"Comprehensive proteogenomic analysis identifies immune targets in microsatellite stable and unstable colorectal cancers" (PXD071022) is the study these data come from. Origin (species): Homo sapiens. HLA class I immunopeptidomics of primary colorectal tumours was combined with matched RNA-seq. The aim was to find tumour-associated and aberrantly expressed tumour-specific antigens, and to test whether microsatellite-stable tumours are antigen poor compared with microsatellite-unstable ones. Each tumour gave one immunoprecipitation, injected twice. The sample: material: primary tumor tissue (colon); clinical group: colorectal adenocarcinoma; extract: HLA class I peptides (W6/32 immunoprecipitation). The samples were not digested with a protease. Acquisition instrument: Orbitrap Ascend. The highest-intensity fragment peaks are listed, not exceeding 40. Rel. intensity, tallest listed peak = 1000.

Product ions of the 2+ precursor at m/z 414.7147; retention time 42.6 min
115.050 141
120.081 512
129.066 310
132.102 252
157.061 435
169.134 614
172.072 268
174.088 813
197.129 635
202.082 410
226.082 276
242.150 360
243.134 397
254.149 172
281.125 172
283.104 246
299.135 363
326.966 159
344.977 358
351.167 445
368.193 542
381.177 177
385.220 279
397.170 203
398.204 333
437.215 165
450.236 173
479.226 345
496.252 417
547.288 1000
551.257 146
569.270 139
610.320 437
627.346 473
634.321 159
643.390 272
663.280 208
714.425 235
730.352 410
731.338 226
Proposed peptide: NSPVGNQL (prob. 0.99)
Modified residues: none
Chemical formula: C34H57N11O13
Precursor mass error: +1.3 ppm
Bond coverage: 5 of 7
Observed mass: 827.415 Da
Identified fragments:
115.050 141 "n/a"
120.081 512 "n/a"
129.066 310 "n/a"
132.102 252 "y1"
157.061 435 "n/a"
169.134 614 "n/a"
172.072 268 "n/a"
174.088 813 "a2"
197.129 635 "n/a"
202.082 410 "b2"
226.082 276 "n/a"
242.150 360 "y2-H2O"
243.134 397 "y2-NH3"
254.149 172 "internal PVG"
281.125 172 "b3-H2O"
283.104 246 "n/a"
299.135 363 "b3"
326.966 159 "n/a"
344.977 358 "n/a"
351.167 445 "n/a"
368.193 542 "internal PVGN"
381.177 177 "b4-NH3"
385.220 279 "n/a"
397.170 203 "n/a"
398.204 333 "b4"
437.215 165 "b5-H2O"
450.236 173 "n/a"
479.226 345 "n/a"
496.252 417 "internal PVGNQ"
547.288 1000 "n/a"
551.257 146 "b6-H2O"
569.270 139 "b6"
610.320 437 "y6-NH3"
627.346 473 "y6"
634.321 159 "n/a"
643.390 272 "n/a"
663.280 208 "n/a"
714.425 235 "n/a"
730.352 410 "n/a"
731.338 226 "n/a"